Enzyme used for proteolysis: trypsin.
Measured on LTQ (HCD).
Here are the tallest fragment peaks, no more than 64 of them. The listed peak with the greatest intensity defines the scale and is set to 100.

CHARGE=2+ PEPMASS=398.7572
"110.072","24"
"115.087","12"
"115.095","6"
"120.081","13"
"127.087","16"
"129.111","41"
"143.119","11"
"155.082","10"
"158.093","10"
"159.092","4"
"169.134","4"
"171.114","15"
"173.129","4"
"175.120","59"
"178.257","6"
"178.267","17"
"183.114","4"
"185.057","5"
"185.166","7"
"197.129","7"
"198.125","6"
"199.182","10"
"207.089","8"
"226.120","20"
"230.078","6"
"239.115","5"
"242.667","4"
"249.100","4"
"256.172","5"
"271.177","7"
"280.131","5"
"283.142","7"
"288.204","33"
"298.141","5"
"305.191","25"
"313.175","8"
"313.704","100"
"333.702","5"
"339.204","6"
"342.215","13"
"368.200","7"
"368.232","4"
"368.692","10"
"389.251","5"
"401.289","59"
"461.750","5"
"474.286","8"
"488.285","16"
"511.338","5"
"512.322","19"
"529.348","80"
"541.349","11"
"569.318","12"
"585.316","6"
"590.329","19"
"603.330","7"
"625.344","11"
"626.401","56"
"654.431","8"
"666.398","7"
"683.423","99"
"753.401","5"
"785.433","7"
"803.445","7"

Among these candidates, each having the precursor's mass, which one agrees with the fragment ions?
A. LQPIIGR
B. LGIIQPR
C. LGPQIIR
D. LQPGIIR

Option: C; peptide: LGPQIIR.

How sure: 99%
Identified fragments: 175.12 (y1), 288.20 (y2), 401.29 (y3), 529.35 (y4), 626.40 (y5), 313.70 (y5^2), 683.42 (y6), 342.22 (y6^2), 171.11 (b2), 158.09 (y1-17), 271.18 (y2-17), 511.34 (y4-18), 512.32 (y4-17), 305.19 (y5-17^2), 666.40 (y6-17), 333.70 (y6-17^2), 143.12 (a2), 127.09 (internal GP-28), 155.08 (internal GP), 198.13 (internal PQ-28), 226.12 (internal PQ), 283.14 (internal GPQ), 339.20 (internal PQI)